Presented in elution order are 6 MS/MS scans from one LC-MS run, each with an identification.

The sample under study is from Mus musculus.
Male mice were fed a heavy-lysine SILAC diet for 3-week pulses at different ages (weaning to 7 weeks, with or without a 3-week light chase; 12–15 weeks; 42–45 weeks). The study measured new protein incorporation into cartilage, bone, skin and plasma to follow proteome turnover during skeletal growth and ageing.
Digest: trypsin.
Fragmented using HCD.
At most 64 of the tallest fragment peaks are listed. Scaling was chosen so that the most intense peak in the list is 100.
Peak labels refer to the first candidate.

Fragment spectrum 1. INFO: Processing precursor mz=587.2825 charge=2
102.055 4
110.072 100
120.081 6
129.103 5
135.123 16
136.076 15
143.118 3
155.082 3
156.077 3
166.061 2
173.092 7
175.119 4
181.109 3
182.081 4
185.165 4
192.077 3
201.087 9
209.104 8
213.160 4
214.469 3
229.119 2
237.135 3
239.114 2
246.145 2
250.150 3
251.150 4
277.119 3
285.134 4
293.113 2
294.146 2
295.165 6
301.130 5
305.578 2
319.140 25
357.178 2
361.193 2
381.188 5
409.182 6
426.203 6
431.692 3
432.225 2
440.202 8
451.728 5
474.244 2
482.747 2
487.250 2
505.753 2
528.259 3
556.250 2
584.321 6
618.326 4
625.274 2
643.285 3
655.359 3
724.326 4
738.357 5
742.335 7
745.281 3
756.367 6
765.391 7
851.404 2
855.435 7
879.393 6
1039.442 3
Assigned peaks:
m/z 182.081: y1
m/z 319.140: y2
m/z 618.326: y5
m/z 765.391: y6
m/z 451.728: y7^2+
m/z 487.250: y8^2+
m/z 201.087: b2
m/z 409.182: b4
m/z 556.250: b5
m/z 643.285: b6
m/z 756.367: b7
m/z 855.435: b8
m/z 301.130: y2-H2O
m/z 625.274: b6-H2O
m/z 738.357: b7-H2O
m/z 173.092: a2
m/z 381.188: a4
m/z 528.259: a5
m/z 181.109: int AH-CO
m/z 185.165: int LV-CO
m/z 209.104: int AH
m/z 213.160: int LV
m/z 237.135: int VH
m/z 285.134: int HF
m/z 102.055: Imm-E
m/z 110.072: Imm-H
m/z 120.081: Imm-F
m/z 136.076: Imm-Y
Leading candidate: AEAHFSLVHY (0.90)

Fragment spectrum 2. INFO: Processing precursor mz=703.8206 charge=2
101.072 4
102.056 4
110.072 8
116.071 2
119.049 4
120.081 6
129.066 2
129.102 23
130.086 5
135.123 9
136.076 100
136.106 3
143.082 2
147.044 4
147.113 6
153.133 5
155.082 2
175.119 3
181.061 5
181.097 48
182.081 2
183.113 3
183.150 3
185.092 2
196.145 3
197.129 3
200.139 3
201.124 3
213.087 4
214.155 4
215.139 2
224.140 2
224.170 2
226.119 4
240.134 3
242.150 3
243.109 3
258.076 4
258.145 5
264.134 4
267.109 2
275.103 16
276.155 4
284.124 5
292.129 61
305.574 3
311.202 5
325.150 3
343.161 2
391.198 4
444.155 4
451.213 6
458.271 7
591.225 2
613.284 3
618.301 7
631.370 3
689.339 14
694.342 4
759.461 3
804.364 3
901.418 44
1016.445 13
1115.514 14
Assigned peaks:
m/z 153.133: y1
m/z 224.170: y2
m/z 311.202: y3
m/z 458.271: y4
m/z 618.301: y5
m/z 689.339: y6
m/z 804.364: y7
m/z 901.418: y8
m/z 451.213: y8^2+
m/z 1016.445: y9
m/z 1115.514: y10
m/z 292.129: b2
m/z 391.198: b3
m/z 135.123: y1-H2O
m/z 136.106: y1-NH3
m/z 613.284: y11-H2O^2+
m/z 275.103: b2-NH3
m/z 264.134: a2
m/z 185.092: int DP-CO
m/z 213.087: int DP
m/z 284.124: int PDA
m/z 343.161: int QVD
m/z 444.155: int PDAC[+57.0215]
m/z 591.225: int PDAC[+57.0215]F
m/z 101.072: Imm-Q
m/z 120.081: Imm-F
m/z 136.076: Imm-Y
Leading candidate: YQVDPDAC[+57.0215]FSAK[+6.0201] (0.99)

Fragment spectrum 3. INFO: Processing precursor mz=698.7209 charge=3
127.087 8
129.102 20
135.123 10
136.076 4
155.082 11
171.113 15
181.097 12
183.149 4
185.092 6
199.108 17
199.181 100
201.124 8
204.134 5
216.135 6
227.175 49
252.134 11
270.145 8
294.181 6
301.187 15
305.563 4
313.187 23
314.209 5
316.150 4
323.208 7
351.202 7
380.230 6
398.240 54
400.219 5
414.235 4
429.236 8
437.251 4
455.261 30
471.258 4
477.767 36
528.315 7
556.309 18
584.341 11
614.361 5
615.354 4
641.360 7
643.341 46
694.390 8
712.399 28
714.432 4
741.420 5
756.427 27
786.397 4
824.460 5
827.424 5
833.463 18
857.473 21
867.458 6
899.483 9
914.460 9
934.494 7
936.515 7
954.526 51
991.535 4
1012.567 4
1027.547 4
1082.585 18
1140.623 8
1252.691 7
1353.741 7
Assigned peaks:
m/z 204.134: y2
m/z 301.187: y3
m/z 398.240: y4
m/z 455.261: y5
m/z 556.309: y6
m/z 643.341: y7
m/z 756.427: y8
m/z 857.473: y9
m/z 954.526: y10
m/z 477.767: y10^2+
m/z 1082.585: y12
m/z 1252.691: y14
m/z 1353.741: y15
m/z 833.463: y18^2+
m/z 934.494: y20^2+
m/z 227.175: b2
m/z 314.209: b3
m/z 429.236: b4
m/z 741.420: b7
m/z 899.483: b9
m/z 1012.567: b10
m/z 1140.623: b12
m/z 129.102: y1-H2O
m/z 380.230: y4-H2O
m/z 270.145: y6-NH3^2+
m/z 936.515: y10-H2O
m/z 824.460: b8-H2O
m/z 199.181: a2
m/z 127.087: int GP-CO
m/z 155.082: int GP
m/z 171.113: int GI
m/z 181.097: int PT-H2O
m/z 185.092: int PS
m/z 199.108: int PT
m/z 201.124: int LS
m/z 216.135: int SK
m/z 252.134: int GPP
m/z 313.187: int PSK
m/z 316.150: int LSD
m/z 414.235: int PSKT
m/z 471.258: int PSKTG
m/z 584.341: int PSKTGI
Leading candidate: ILSDPSKTGIGAPTISTGPPGK (0.99)

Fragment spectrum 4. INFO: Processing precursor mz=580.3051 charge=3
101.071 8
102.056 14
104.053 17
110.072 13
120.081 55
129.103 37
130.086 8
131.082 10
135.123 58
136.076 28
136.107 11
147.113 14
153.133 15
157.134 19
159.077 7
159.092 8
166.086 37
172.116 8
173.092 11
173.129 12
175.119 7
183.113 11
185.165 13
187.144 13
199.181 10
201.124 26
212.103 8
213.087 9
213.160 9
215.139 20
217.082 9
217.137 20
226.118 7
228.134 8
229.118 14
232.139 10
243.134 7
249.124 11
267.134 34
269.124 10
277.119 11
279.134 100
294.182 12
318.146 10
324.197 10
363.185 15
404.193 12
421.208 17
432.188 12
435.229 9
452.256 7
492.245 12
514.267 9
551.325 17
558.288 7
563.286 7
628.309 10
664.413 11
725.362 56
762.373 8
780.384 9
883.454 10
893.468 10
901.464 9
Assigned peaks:
m/z 147.113: y1
m/z 294.182: y2
m/z 514.267: y4
m/z 628.309: y5
m/z 725.362: y6
m/z 363.185: y6^2+
m/z 229.118: b2
m/z 558.288: b5
m/z 901.464: b8
m/z 129.103: y1-H2O
m/z 130.086: y1-NH3
m/z 249.124: y4-NH3^2+
m/z 883.454: b8-H2O
m/z 201.124: a2
m/z 269.124: int PNG
m/z 432.188: int PNGY
m/z 102.056: Imm-E
m/z 120.081: Imm-F
m/z 136.076: Imm-Y
Leading candidate: LDSNKIETIPNGYFK (0.99)

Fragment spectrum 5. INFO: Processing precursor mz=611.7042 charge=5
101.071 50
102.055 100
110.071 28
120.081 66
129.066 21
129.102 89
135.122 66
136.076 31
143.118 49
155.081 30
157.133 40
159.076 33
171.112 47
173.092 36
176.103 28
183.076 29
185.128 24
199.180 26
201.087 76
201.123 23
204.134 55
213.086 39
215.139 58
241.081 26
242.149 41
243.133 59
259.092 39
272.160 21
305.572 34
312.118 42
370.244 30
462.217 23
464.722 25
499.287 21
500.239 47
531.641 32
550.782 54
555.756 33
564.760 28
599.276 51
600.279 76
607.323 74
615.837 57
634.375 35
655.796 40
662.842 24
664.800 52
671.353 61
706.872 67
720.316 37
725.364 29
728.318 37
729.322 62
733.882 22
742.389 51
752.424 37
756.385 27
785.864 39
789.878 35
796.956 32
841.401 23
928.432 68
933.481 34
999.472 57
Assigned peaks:
m/z 204.134: y2
m/z 462.217: y4
m/z 599.276: y5
m/z 728.318: y6
m/z 841.401: y7
m/z 928.432: y8
m/z 464.722: y8^2+
m/z 999.472: y9
m/z 500.239: y9^2+
m/z 564.760: y10^2+
m/z 600.279: y11^2+
m/z 664.800: y12^2+
m/z 729.322: y13^2+
m/z 785.864: y14^2+
m/z 370.244: b3
m/z 499.287: b4
m/z 756.385: b6
m/z 550.782: b9^2+
m/z 607.323: b10^2+
m/z 671.353: b11^2+
m/z 706.872: b12^2+
m/z 742.389: b13^2+
m/z 129.102: y1-H2O
m/z 555.756: y10-H2O^2+
m/z 655.796: y12-H2O^2+
m/z 720.316: y13-H2O^2+
m/z 120.081: b2-H2O^2+
m/z 662.842: b11-NH3^2+
m/z 733.882: b13-NH3^2+
m/z 157.133: int AL-CO
m/z 159.076: int AS
m/z 173.092: int EA-CO
m/z 183.076: int EA-H2O
m/z 185.128: int AL
m/z 201.087: int EA
m/z 201.123: int SL
m/z 215.139: int IE-CO
m/z 241.081: int EE-H2O
m/z 242.149: int QI
m/z 243.133: int IE
m/z 259.092: int EE
m/z 272.160: int ASL
m/z 101.071: Imm-Q
m/z 102.055: Imm-E
m/z 110.071: Imm-H
Leading candidate: KQIEQEKSELQAALEEAEASLEHEEGK picked at isotope +1 (0.99)

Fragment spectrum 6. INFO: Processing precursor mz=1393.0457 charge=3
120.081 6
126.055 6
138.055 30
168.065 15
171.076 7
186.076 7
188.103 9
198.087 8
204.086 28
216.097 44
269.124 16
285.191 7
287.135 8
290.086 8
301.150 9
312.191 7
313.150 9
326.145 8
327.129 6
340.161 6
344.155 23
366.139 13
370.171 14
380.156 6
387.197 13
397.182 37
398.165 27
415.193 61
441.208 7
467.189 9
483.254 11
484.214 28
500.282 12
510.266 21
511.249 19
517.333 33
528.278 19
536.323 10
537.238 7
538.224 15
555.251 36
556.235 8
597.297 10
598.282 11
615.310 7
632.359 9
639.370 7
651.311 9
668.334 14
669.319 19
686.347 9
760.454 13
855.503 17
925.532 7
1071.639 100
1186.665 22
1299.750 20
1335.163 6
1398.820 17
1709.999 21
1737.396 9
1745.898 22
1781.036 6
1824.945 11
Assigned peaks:
m/z 517.333: y5
m/z 632.359: y6
m/z 760.454: y7
m/z 1071.639: y10
m/z 536.323: y10^2+
m/z 1186.665: y11
m/z 1299.750: y12
m/z 1398.820: y13
m/z 1709.999: y16
m/z 855.503: y16^2+
m/z 1781.036: y17
m/z 1745.898: y32^2+
m/z 216.097: b2
m/z 287.135: b3
m/z 344.155: b4
m/z 415.193: b5
m/z 528.278: b6
m/z 615.310: b7
m/z 686.347: b8
m/z 1737.396: y32-NH3^2+
m/z 198.087: b2-H2O
m/z 269.124: b3-H2O
m/z 326.145: b4-H2O
m/z 327.129: b4-NH3
m/z 397.182: b5-H2O
m/z 398.165: b5-NH3
m/z 510.266: b6-H2O
m/z 511.249: b6-NH3
m/z 597.297: b7-H2O
m/z 598.282: b7-NH3
m/z 668.334: b8-H2O
m/z 669.319: b8-NH3
m/z 188.103: a2
m/z 387.197: a5
m/z 500.282: a6
m/z 301.150: int KDG
m/z 312.191: int PTI
m/z 639.370: int PTIVLD
Leading candidate: NTAGAISAPSESTGTIIC[+57.0215]KDEYEAPTIVLDPTIKDGLTVK picked at isotope +1 (0.90)